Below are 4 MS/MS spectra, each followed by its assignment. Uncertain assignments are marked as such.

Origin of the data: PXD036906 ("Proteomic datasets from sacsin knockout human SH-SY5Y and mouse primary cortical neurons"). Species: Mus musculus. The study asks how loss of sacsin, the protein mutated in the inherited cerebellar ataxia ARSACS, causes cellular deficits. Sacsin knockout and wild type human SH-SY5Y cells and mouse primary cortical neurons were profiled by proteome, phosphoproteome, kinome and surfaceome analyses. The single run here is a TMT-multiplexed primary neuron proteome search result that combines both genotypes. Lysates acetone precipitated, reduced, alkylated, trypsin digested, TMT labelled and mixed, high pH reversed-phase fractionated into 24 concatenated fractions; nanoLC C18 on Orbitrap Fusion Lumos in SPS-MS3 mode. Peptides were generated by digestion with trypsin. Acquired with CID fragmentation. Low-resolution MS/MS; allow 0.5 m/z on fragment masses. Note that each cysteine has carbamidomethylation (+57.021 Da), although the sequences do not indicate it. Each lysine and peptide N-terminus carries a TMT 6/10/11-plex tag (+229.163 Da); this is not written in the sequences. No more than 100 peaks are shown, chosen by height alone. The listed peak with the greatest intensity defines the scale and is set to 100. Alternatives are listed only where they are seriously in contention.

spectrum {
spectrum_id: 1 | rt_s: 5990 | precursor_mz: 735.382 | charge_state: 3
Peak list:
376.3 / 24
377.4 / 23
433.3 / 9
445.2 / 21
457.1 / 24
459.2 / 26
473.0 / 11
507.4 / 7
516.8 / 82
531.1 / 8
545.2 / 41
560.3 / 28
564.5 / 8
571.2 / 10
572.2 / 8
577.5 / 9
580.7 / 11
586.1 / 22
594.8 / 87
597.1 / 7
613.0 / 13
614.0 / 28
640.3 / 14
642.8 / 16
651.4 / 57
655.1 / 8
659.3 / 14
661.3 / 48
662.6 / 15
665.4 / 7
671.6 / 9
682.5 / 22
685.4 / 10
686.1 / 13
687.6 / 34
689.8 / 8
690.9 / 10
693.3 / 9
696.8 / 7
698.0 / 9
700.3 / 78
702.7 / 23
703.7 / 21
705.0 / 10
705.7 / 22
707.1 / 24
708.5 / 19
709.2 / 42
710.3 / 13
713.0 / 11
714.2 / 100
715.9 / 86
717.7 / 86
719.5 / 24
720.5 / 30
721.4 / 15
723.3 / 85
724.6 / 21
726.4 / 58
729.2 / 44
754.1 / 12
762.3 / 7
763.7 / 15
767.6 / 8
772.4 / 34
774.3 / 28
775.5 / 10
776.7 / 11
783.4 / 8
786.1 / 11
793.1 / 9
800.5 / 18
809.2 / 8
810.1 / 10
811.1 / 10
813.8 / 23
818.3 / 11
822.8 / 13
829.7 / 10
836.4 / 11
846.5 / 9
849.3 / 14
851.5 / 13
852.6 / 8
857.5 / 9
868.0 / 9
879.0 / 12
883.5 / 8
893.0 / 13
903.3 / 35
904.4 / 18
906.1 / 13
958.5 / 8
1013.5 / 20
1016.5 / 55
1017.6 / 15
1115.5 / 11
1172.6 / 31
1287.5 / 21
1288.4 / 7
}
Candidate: CLHNYN(+0.98)GVLEITSALNR [confident, 99%]
Backbone bonds with an ion: 11 of 16
Fragment ions: {"560.3": "y5", "661.3": "y6 +T", "774.3": "y7 +I", "903.3": "y8 +E", "1016.5": "y9 +L", "1115.5": "y10 +V", "1172.6": "y11 +G", "1287.5": "y12 +N(+0.98)", "851.5": "y15^2 +HNY", "640.3": "b3 +CLH", "459.2": "b5^2 +NY", "516.8": "b6^2 +N(+0.98)", "545.2": "b7^2 +G", "594.8": "b8^2 +V", "651.4": "b9^2 +L", "715.9": "b10^2 +E", "772.4": "b11^2 +I", "822.8": "b12^2 +T", "958.5": "b15^2 +SAL", "726.4": "y13^2 or a4", "729.2": "p-18^3", "775.5": "y7 isotope", "904.4": "y8 isotope", "1017.6": "y9 isotope", "1288.4": "y12 isotope"}

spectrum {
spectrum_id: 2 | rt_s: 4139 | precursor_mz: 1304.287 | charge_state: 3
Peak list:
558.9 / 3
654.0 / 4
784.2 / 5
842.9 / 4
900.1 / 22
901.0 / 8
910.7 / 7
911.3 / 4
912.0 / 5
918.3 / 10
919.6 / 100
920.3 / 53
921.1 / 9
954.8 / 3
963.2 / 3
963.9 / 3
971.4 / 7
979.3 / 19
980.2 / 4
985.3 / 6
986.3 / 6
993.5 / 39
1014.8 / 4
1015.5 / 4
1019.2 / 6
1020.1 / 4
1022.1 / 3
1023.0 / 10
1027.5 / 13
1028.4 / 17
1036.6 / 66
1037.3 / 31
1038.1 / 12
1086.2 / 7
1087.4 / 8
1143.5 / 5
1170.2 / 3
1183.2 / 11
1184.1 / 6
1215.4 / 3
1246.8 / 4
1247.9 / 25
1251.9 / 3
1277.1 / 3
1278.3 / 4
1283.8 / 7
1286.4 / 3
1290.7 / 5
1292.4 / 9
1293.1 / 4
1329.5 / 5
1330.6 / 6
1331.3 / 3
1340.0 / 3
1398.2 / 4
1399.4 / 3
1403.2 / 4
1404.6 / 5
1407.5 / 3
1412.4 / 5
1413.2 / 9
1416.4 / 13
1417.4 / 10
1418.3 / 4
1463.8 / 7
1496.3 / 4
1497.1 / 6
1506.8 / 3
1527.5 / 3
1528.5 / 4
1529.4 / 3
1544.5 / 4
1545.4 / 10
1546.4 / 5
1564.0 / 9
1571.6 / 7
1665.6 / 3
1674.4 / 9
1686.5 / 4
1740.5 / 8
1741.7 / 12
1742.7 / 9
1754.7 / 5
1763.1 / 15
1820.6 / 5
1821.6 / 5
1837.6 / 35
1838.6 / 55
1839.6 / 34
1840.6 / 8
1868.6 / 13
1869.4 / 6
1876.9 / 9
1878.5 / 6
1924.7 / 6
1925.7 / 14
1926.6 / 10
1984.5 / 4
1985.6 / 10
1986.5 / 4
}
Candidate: RPYTGNPQYTYNNWSPPVQSNETSN(+0.98)GYFLER isolated at M+1 [leaning, 65%] / RPYTGNPQYTYNNWSPPVQSNETSNGYFLER isolated at M+2 [doubtful, 10%] / RPYTGNPQYTYNNWSPPVQSN(+0.98)ETSNGYFLER isolated at M+1 [doubtful, 5%] / another sequence or form [doubtful, 20%]
Fragment ions for the leading candidate: {"784.2": "y6", "1087.4": "y9 +TSN(+0.98)", "1330.6": "y11 +NE", "1417.4": "y12 +S", "1545.4": "y13 +Q", "1741.7": "y15 +PV", "1838.6": "y16 +P", "919.6": "y16^2", "1925.7": "y17 +S", "963.2": "y17^2", "1251.9": "y21^2", "1763.1": "y30^2", "918.3": "b6", "1143.5": "b8 +PQ", "1407.5": "b10 +YT", "900.1": "b13^2 +YNN", "993.5": "b14^2 +W", "1036.6": "b15^2 +S", "1183.2": "b18^2 +PPV", "1290.7": "b20^2 +QS", "1564.0": "b25^2", "1868.6": "b30^2", "1527.5": "y13-18", "1528.5": "y13-17", "1027.5": "b15-18^2", "1418.3": "y12 isotope", "1529.4": "y13-17 isotope", "1546.4": "y13 isotope", "1742.7": "y15 isotope", "1839.6": "y16 isotope", "1926.6": "y17 isotope"}

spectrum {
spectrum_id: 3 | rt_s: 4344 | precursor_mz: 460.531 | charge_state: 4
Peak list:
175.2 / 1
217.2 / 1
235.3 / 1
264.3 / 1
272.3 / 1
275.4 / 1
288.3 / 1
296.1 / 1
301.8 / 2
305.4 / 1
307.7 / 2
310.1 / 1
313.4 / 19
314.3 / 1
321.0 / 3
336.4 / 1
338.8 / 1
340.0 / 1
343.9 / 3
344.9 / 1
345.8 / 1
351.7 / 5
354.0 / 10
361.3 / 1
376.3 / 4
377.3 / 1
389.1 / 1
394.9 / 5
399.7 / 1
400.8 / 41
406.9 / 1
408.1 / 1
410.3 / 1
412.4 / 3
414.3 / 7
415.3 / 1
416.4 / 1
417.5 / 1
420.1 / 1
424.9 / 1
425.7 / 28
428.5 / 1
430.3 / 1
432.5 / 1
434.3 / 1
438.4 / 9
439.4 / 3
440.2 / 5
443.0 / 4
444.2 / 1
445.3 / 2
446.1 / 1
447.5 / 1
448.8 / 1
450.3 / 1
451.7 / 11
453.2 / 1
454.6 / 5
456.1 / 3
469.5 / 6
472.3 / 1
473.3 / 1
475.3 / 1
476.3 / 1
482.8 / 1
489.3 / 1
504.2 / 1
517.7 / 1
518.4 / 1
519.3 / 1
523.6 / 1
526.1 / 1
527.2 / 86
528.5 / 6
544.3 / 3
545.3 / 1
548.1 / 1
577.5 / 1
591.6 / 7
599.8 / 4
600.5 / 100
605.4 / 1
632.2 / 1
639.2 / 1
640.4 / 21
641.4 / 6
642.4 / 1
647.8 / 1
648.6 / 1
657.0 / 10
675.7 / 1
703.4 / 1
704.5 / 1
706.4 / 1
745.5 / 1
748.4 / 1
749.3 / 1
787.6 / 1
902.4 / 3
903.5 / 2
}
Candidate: AILIFN(+0.98)NHGKPR [fairly confident, 90%] / AILIFNN(+0.98)HGKPR [doubtful, 5%]
Backbone bonds with an ion: 6 of 11
Fragment ions for the leading candidate: {"412.4": "y5^2", "469.5": "y6^2 +N", "313.4": "y6^3", "351.7": "y7^3 +N(+0.98)", "600.5": "y8^2 +F", "400.8": "y8^3", "657.0": "y9^2 +I", "438.4": "y9^3", "414.3": "b2 +AI", "640.4": "b4 +LI", "902.4": "b6 +FN(+0.98)", "451.7": "b6^2", "527.2": "b3 or y7^2", "456.1": "p-18^4", "415.3": "b2 isotope", "641.4": "b4 isotope", "903.5": "b6 isotope"}

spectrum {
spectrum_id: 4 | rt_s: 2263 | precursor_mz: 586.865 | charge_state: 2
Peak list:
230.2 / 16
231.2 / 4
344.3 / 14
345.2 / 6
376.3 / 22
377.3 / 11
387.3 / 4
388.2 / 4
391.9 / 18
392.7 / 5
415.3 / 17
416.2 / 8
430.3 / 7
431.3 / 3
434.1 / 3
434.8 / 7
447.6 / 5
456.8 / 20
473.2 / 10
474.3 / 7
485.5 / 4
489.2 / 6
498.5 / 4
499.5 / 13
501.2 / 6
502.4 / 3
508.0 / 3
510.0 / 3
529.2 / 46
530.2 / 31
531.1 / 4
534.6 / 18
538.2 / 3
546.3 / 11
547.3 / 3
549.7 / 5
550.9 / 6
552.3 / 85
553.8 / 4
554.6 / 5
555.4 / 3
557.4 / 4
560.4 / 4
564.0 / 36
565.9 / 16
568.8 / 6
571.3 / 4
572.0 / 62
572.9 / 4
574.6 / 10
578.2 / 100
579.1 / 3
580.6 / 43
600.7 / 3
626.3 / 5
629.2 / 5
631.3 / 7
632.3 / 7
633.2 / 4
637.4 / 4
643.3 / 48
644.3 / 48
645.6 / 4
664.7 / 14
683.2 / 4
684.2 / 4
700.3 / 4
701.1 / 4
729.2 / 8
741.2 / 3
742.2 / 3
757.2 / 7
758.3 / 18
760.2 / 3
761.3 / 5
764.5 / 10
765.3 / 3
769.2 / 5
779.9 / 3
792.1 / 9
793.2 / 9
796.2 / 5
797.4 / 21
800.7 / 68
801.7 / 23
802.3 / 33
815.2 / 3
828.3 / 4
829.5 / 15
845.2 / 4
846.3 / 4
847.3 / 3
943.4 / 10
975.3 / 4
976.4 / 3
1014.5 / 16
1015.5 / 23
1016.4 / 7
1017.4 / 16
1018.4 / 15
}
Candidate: NANPGIK isolated at M+1 [confident, 98%]
Backbone bonds with an ion: 6 of 6
Fragment ions: {"376.3": "y1 +K", "489.2": "y2 +I", "546.3": "y3 +G", "643.3": "y4 +P", "344.3": "b1 +N", "415.3": "b2 +A", "529.2": "b3 +N", "683.2": "b5 +PG", "387.3": "a2", "501.2": "a3", "578.2": "p-17^2", "547.3": "y3 isotope"}